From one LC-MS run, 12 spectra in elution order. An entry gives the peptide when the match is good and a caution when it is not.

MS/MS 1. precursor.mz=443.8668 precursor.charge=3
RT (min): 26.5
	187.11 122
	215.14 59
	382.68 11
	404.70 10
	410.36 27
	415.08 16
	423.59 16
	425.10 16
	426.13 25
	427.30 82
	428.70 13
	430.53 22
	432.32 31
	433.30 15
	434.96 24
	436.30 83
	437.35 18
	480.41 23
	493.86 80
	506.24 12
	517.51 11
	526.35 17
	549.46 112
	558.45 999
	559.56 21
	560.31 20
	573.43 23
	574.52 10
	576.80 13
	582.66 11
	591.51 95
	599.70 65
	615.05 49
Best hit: TLEDQMNEH[Carbamidomethyl]R (confidence 0.20) or TLEDQM[Carbamidomethyl]NEHR (confidence 0.10) or TLEDQMNE[Carbamidomethyl]HR (confidence 0.10) or other (confidence 0.60)
What each peak is (best match): 558.45 y8 2+; 187.11 a2; 549.46 y8-H2O 2+; 436.30 y6 2+; 427.30 y6-H2O 2+; 493.86 y7 2+; 215.14 b2; 615.05 y9 2+; 410.36 y9 3+

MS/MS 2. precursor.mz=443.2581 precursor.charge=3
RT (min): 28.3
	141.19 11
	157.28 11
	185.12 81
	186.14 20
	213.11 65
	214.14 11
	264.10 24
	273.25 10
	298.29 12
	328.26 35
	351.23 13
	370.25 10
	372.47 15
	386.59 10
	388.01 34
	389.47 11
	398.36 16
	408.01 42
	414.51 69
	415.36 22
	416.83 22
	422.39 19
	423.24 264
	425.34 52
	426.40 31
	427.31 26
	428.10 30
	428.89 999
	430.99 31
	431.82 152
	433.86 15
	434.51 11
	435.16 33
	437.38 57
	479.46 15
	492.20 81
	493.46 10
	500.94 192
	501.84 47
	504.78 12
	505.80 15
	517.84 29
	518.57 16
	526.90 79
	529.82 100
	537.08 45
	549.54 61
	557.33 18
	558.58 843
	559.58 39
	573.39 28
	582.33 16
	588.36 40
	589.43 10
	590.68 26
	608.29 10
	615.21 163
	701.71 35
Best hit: unassigned

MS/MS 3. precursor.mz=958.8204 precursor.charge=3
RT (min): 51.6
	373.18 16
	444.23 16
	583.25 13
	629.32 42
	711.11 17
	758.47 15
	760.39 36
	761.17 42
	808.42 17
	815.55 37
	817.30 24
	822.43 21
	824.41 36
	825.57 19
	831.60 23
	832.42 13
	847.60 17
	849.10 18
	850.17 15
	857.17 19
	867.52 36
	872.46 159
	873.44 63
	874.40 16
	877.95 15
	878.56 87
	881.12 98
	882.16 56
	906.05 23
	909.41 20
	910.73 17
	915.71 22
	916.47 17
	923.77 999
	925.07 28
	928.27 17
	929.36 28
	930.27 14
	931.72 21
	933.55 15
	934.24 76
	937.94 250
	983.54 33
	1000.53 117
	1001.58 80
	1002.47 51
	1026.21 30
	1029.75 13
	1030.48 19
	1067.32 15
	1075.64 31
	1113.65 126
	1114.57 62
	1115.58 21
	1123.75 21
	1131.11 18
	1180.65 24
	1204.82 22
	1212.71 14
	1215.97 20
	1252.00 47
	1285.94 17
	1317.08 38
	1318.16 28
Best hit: AGIPKEEVKEVYM[Oxidation]GN[Deamidated]VIQGGEGQAPTR (confidence 0.65) or AGIPKEEVKEVYM[Oxidation]GNVIQGGEGQAPTR via the M+1 peak (confidence 0.10) or other (confidence 0.25)
What each peak is (best match): 937.94 b17 2+; 872.46 y9; 1113.65 y11; 1000.53 y10; 881.12 b16 2+; 878.56 y24 3+; 1001.58 y10 13C; 873.44 y9 13C; 1114.57 y11 13C; 629.32 y6; 815.55 y8; 824.41 b8; 983.54 y10-NH3; 1075.64 y20 2+; 1026.21 y19 2+; 1180.65 b11; 1204.82 y22 2+; 1123.75 b21 2+; 825.57 b8 13C

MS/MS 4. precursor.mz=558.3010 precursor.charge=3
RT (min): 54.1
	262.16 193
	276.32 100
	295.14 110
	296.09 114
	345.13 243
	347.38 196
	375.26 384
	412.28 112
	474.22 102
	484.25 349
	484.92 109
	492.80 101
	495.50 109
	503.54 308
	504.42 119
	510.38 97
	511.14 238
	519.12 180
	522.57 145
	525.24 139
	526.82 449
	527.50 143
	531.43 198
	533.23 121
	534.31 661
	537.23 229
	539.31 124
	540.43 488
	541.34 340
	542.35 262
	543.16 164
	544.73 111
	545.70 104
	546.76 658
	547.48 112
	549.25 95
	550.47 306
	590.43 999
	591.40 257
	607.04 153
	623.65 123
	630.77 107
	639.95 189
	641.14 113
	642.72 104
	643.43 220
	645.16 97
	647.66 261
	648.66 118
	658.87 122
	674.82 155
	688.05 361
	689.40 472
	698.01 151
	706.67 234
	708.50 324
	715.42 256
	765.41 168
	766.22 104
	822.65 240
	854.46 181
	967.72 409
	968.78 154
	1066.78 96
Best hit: [Carbamidomethyl]-QLDEKEALVSQLSR (confidence 0.65) or other (confidence 0.35)
What each peak is: 590.43 y5; 689.40 y6; 375.26 y3; 688.05 y12 2+; 503.54 y4; 591.40 y5 13C; 706.67 b12 2+; 262.16 y2; 525.24 b4-H2O; 504.42 y4 13C; 630.77 y11 2+; 492.80 b8 2+ or y9-H2O 2+

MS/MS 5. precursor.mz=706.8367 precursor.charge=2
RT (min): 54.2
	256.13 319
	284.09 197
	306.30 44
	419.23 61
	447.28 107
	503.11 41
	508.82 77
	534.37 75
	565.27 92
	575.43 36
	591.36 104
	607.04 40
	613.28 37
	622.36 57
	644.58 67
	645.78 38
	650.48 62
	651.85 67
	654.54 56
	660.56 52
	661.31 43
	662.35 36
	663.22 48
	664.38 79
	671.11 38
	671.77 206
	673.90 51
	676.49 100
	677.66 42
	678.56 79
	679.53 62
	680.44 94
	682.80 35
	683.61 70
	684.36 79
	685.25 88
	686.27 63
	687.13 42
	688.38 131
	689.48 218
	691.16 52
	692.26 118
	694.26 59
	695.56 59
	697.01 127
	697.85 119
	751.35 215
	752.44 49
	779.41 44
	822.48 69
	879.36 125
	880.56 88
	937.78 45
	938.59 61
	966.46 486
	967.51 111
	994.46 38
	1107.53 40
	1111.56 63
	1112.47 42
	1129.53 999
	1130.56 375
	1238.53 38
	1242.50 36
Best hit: [Carbamidomethyl]-ILYSQC[Carbamidomethyl]GDLMR (confidence 0.55) or other (confidence 0.45)
What each peak is: 1129.53 y9; 966.46 y8; 1130.56 y9 13C; 256.13 a2; 751.35 y6; 284.09 b2; 879.36 y7; 967.51 y8 13C; 447.28 b3; 591.36 y5; 565.27 y9 2+; 880.56 y7 13C; 822.48 b6; 1111.56 y9-H2O; 752.44 y6 13C; 306.30 y2; 1107.53 b9; 994.46 b8; 1238.53 b10; 662.35 b5; 1242.50 y10

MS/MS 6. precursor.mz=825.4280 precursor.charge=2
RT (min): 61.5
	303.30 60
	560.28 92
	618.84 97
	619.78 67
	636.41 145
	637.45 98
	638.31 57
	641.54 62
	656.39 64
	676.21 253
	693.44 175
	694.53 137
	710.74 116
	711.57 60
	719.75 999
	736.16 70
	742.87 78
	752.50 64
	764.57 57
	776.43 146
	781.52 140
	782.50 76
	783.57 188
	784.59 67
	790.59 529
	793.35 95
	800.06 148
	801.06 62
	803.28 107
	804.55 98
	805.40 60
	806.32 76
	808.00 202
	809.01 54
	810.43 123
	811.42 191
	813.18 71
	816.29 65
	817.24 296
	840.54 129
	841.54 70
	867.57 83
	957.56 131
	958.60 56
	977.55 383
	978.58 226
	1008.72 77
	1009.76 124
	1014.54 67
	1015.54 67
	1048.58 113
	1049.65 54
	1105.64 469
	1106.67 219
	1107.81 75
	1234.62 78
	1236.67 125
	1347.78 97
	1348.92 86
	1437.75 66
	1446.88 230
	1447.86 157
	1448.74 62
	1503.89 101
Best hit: unknown

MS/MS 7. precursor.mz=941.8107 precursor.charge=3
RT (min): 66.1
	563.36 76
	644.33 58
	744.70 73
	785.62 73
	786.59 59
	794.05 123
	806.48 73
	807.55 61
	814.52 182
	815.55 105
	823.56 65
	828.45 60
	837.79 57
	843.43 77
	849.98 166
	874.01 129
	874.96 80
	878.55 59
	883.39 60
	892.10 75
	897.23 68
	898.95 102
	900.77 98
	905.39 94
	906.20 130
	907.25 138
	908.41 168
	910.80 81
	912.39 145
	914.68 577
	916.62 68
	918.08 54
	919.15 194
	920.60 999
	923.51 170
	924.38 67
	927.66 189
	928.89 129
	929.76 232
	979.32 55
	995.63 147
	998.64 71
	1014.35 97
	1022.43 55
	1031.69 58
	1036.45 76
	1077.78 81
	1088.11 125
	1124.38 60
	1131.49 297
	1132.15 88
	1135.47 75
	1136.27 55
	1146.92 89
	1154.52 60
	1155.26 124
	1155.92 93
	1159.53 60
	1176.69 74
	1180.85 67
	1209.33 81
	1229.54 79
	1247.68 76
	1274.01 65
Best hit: EFEM[Oxidation]SN[Deamidated]LQSKIEDEQAIGIQLQKK (confidence 0.40) or EFEM[Oxidation]SNLQSKIEDEQ[Deamidated]AIGIQLQKK (confidence 0.20) or EFEM[Oxidation]SNLQSKIEDEQAIGIQLQKK via the M+1 peak (confidence 0.15) or EFEM[Oxidation]SNLQ[Deamidated]SKIEDEQAIGIQLQKK (confidence 0.10) or other (confidence 0.15)
From protein: Myosin-2 (Myh2, G3UW82)
What each peak is (best match): 914.68 y16 2+; 927.66 y8; 814.52 y7; 815.55 y7 13C; 898.95 y23 3+; 998.64 y9; 1154.52 b20 2+; 644.33 y5

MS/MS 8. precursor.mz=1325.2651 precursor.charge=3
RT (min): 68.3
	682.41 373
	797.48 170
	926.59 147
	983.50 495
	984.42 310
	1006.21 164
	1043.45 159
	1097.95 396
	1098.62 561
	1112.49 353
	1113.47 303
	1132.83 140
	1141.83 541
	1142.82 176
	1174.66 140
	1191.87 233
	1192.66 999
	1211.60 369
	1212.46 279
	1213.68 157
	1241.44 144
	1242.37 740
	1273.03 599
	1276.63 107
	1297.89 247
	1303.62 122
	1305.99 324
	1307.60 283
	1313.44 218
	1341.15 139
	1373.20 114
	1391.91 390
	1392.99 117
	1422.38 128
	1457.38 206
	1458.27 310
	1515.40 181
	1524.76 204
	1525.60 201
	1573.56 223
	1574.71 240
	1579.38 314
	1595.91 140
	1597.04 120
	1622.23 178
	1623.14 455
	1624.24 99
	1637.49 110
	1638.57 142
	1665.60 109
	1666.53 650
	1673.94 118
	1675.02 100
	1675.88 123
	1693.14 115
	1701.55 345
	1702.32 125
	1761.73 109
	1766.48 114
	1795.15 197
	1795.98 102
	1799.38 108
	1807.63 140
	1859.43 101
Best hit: QQEGEASSQ[Deamidated]DMTAQVTSPSGKTEAAEIVEGEDSAYSVR (confidence 0.50) or QQEGEASSQDMTAQ[Deamidated]VTSPSGKTEAAEIVEGEDSAYSVR (confidence 0.10) or QQ[Deamidated]EGEASSQDMTAQVTSPSGKTEAAEIVEGEDSAYSVR (confidence 0.10) or Q[Deamidated]QEGEASSQDMTAQVTSPSGKTEAAEIVEGEDSAYSVR (confidence 0.10) or other (confidence 0.20)
What each peak is (best match): 1666.53 y32 2+; 1141.83 y22 2+; 983.50 y9; 1623.14 y31 2+; 1097.95 y21 2+; 1391.91 y27 2+; 682.41 y6; 1211.60 y11; 1112.49 y10; 1701.55 y33 2+; 1305.99 y25 2+; 1579.38 y30 2+; 984.42 y9 13C; 1113.47 y10 13C; 1212.46 y11 13C; 1574.71 b15-NH3; 1457.38 y28 2+; 1524.76 y14; 1525.60 y14 13C; 1795.15 y35 2+; 797.48 y7; 1006.21 y19 2+; 1043.45 b10-H2O; 926.59 y8; 1807.63 b35 2+; 1595.91 y15; 1341.15 y26 2+; 1597.04 y15 13C; 1373.20 b27-H2O 2+; 1766.48 y34 2+; 1761.73 b17-H2O; 1859.43 y36 2+

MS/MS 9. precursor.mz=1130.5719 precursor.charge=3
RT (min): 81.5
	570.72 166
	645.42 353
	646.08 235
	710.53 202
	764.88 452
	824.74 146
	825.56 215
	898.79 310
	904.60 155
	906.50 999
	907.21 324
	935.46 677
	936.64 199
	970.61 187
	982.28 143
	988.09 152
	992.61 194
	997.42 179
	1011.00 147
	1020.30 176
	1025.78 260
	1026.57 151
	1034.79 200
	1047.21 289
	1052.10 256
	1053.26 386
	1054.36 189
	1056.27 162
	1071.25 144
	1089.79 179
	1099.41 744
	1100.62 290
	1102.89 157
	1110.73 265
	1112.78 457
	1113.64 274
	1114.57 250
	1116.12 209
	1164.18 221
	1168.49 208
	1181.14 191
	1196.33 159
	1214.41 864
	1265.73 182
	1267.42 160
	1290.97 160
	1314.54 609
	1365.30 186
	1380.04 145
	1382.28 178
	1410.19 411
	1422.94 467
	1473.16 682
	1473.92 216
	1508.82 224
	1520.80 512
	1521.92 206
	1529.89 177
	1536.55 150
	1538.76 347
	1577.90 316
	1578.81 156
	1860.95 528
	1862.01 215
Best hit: DVVMTDTSITEEQ[Deamidated]AGPGEPAAPFFISKPVVQK (confidence 0.75) or DVVMTDTSITEEQAGPGEPAAPFFISKPVVQK via the M+1 peak (confidence 0.05) or other (confidence 0.20)
What each peak is (best match): 906.50 y17 2+; 1214.41 y23 2+; 1099.41 b22 2+ or y21 2+; 1473.16 y28 2+; 935.46 y18 2+; 1314.54 y25 2+; 1422.94 y27 2+; 764.88 y14 2+; 645.42 y11 2+; 1538.76 y29 2+; 898.79 y8; 1508.82 b29 2+; 1164.18 y22 2+ or b23-H2O 2+; 970.61 y19 2+; 1365.30 y26 2+; 1529.89 y29-H2O 2+

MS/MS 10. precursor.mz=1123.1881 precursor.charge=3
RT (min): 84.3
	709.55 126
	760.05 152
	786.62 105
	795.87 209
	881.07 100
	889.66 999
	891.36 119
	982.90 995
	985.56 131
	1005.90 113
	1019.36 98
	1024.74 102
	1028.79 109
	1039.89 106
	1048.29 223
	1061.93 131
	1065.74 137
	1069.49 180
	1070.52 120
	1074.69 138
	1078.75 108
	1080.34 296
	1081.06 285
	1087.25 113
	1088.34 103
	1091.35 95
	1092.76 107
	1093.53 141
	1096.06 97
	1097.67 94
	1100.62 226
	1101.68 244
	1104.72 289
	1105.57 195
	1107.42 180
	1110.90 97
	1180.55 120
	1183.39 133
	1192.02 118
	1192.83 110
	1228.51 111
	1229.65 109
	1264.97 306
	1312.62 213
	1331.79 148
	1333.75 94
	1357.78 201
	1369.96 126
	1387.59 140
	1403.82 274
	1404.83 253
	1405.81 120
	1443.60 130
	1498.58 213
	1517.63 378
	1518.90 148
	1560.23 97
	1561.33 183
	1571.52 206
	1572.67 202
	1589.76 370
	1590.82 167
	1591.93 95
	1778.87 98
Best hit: KPFGNSLFHMEDGEPYC[Carbamidomethyl]EKDYINLFSTK via the M+1 peak (confidence 0.25) or KPFGN[Deamidated]SLFHMEDGEPYC[Carbamidomethyl]EKDYINLFSTK (confidence 0.10) or other (confidence 0.65)
What each peak is (best match): 889.66 y14 2+; 982.90 y16 2+; 1517.63 y12; 1589.76 b14; 1104.72 y18 2+; 1100.62 y9; 1571.52 y26 2+; 1357.78 y11; 1590.82 b14 13C; 985.56 y8; 1443.60 b13-NH3 or b24 2+; 709.55 y6; 1560.23 b26 2+

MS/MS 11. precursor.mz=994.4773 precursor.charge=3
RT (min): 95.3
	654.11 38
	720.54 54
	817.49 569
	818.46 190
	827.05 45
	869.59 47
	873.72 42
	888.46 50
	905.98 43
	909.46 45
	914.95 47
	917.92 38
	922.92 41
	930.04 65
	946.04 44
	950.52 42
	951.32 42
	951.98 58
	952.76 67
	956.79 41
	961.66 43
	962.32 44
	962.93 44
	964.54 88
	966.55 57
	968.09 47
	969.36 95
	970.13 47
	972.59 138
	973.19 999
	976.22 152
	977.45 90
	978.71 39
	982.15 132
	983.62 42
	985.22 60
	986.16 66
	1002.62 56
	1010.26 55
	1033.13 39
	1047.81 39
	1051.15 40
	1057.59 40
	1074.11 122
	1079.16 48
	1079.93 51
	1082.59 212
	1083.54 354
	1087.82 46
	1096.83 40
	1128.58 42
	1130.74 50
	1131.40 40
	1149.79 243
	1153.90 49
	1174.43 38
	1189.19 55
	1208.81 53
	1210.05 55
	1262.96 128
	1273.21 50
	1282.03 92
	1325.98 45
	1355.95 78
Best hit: VDHFVQWGVDNYNYLQNAPPGFFPR via the M+1 peak (confidence 0.70) or VDHFVQWGVDNYN[Deamidated]YLQNAPPGFFPR (confidence 0.05) or VDHFVQWGVDN[Deamidated]YNYLQNAPPGFFPR (confidence 0.05) or other (confidence 0.20)
From protein: MICOS complex subunit Mic26 (Apoo, Q9DCZ4)
What each peak is (best match): 817.49 y7; 1082.59 b18 2+; 818.46 y7 13C; 969.36 b8; 1282.03 b22 2+; 1002.62 y9; 720.54 y6; 888.46 y8; 1130.74 y10

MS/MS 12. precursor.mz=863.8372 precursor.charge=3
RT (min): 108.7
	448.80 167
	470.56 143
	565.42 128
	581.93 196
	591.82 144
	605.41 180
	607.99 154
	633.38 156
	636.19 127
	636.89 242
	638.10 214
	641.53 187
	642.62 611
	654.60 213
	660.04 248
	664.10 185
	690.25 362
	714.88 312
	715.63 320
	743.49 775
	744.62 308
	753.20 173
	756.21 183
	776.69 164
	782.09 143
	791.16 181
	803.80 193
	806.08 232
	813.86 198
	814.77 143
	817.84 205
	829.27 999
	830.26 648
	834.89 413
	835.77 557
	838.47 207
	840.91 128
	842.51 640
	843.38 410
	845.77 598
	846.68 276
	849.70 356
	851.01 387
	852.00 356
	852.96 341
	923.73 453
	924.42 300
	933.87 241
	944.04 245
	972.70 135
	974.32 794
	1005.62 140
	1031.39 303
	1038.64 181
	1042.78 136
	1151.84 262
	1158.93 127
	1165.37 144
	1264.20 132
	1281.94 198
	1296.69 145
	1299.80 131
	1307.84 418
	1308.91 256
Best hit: VGGINLLTAGALAGVPAASLVTPADVIK via the M+1 peak (confidence 0.70) or VGGIN[Deamidated]LLTAGALAGVPAASLVTPADVIK (confidence 0.15) or other (confidence 0.15)
From protein: Electrogenic aspartate/glutamate antiporter SLC25A12, mitochondrial (Slc25a12, Q8BH59)
What each peak is (best match): 974.32 b22 2+; 743.49 y7; 842.51 y8; 642.62 y6; 923.73 b21 2+; 1307.84 b15; 843.38 y8 13C; 744.62 y7 13C; 1151.84 b13; 1308.91 b15 13C; 654.60 b15 2+; 817.84 b19 2+; 1281.94 y13; 641.53 y13 2+; 1165.37 b26 2+; 1042.78 y10

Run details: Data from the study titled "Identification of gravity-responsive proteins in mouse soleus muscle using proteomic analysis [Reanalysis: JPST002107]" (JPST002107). Source species: Mus musculus. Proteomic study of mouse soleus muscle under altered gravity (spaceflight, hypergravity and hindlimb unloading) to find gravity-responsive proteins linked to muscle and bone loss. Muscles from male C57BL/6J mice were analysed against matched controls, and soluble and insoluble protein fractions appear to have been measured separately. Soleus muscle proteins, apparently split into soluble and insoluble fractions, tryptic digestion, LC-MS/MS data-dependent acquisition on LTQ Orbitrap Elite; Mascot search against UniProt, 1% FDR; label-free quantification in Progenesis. Proteolysis was carried out with trypsin. Spectra were acquired by CID fragmentation; the instrument was LTQ Orbitrap Elite. Low-resolution MS/MS; allow 0.5 m/z on fragment masses.